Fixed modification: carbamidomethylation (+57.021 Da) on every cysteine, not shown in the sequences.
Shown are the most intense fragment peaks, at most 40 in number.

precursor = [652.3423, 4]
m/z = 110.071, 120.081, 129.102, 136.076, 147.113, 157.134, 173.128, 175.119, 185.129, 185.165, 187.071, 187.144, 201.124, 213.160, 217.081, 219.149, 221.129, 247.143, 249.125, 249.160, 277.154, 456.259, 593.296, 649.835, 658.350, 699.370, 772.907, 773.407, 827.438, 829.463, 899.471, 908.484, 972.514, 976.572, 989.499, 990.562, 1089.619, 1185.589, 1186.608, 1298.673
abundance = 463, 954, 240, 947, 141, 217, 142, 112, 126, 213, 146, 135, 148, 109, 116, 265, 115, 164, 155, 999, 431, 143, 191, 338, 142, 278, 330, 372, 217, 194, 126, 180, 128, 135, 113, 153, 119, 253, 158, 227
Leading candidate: YILSGEGAGTIFVIDDKSGNIHATK (confidence 0.90)
Modifications: none | Theoretical neutral mass: 2605.3388 Da | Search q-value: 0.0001 | Observed mass: 2605.340 Da | Stretches of unproven order: Y1-I2, L3-E6, G7-A8, G9-I11, D15-K17, S18-I21, H22-T24
Peaks accounted for:
m/z 110.07: Imm-H
m/z 120.08: Imm-F
m/z 129.10: y1-H2O
m/z 136.08: Imm-Y
m/z 147.11: y1
m/z 173.13: internal LS-CO
m/z 185.17: internal VI-CO
m/z 187.07: internal GE
m/z 201.12: internal LS
m/z 213.16: internal VI
m/z 219.15: internal FV-CO
m/z 247.14: internal FV
m/z 249.16: a2
m/z 277.15: b2
m/z 456.26: y4
m/z 593.30: y11^2+
m/z 649.84: y12^2+
m/z 699.37: y13^2+
m/z 772.91: y14^2+
m/z 773.41: y14^2+ isotope
m/z 827.44: y8
m/z 899.47: y17-H2O^2+
m/z 908.48: y17^2+
m/z 972.51: y19^2+
m/z 1185.59: y11
m/z 1298.67: y12

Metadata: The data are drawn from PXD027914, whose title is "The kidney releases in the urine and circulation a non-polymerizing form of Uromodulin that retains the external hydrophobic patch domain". The biological source of the sample is Homo sapiens. Sample details: material: urine; method: Orbitrap Exploris 480, FAIMS 3 compensation voltages, 180 min gradient. Digestion: trypsin. Dissociation method: HCD.